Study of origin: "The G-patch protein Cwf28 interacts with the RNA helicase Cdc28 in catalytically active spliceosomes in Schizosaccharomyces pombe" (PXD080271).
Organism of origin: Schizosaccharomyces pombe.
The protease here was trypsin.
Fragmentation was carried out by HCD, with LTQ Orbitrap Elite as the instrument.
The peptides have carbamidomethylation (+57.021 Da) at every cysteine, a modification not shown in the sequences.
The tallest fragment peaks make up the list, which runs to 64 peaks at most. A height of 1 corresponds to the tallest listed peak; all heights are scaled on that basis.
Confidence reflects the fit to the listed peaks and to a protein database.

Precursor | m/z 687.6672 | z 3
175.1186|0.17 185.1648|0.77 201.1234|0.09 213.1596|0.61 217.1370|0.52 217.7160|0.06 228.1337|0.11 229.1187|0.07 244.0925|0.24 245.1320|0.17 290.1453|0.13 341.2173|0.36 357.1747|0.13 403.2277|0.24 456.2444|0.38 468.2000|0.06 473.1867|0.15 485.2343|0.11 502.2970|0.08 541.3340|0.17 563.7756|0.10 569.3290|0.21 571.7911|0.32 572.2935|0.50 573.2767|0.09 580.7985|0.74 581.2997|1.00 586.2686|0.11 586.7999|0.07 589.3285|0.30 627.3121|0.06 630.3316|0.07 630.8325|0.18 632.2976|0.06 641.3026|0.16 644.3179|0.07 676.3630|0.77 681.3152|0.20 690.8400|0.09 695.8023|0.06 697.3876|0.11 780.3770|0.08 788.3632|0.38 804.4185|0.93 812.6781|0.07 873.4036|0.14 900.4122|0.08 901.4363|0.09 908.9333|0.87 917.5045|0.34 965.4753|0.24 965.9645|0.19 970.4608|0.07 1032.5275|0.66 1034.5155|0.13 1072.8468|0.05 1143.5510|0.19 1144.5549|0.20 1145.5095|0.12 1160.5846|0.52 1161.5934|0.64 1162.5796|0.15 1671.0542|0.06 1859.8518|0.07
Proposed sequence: MIATMRPDIDHVDEYVR
Chance of being right: 99%
Modified residues: none
Elemental formula: C88H141N25O28S2
Calculated monoisotopic mass: 2059.9819 Da
Mass error: -1.0 ppm
Source protein: U2 snRNP component prp10 (prp10, Q10178)
Protein's organism: Schizosaccharomyces pombe
Cleavage: one end was not made by the enzyme
Order not shown by the fragments: T4-D8, I9-D10, D13-V16
Peak identities: 175.12 y1, 217.14 a2, 245.13 b2, 563.78 b10-H2O++, 573.28 y9++, 632.30 b11-H2O++, 641.30 b11++, 681.32 y5, 690.84 b12++, 780.38 y6, 873.40 y14++, 900.41 y7-NH3, 908.93 y15++, 965.48 y16++, 1144.55 b10